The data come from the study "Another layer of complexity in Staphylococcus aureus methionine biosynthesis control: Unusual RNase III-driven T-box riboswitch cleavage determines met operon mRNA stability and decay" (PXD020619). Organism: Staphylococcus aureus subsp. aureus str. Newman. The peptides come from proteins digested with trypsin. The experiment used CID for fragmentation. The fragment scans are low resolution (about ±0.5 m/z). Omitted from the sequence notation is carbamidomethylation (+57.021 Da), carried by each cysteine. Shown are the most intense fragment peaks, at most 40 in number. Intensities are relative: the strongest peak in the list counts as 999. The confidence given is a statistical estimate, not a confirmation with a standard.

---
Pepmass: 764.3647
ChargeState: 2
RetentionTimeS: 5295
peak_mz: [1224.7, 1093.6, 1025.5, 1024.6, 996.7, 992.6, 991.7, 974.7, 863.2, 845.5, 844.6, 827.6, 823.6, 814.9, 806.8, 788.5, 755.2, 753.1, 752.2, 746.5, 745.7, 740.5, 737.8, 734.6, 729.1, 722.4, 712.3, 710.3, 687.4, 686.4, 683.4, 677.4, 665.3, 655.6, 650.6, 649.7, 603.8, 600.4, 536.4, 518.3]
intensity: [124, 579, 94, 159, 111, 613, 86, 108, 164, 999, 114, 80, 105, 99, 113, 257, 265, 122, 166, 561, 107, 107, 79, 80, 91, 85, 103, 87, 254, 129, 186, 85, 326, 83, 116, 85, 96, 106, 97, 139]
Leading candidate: VGFMTFGTSDQTTK(+8.01)
Assignment confidence: 0.99
Mods: a heavy SILAC label on K14
Molecular formula: C60[13C]6H102N14[15N]2O23S
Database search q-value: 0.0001
Protein match: Aspartate transaminase (NWMN_1871, A0A0H3K9C1)
Residues: 278-291
Protein's organism: Staphylococcus aureus
Precursor neutral mass: 1526.715 Da
Ion assignments:
518.3	b5-H2O
536.4	b5
600.4	y5
665.3	b6-H2O
683.4	b6
686.4	y12(2+)
687.4	y6
722.4	b7-H2O
740.5	b7
788.5	y7
845.5	y8
992.6	y9
1093.6	y10
1224.7	y11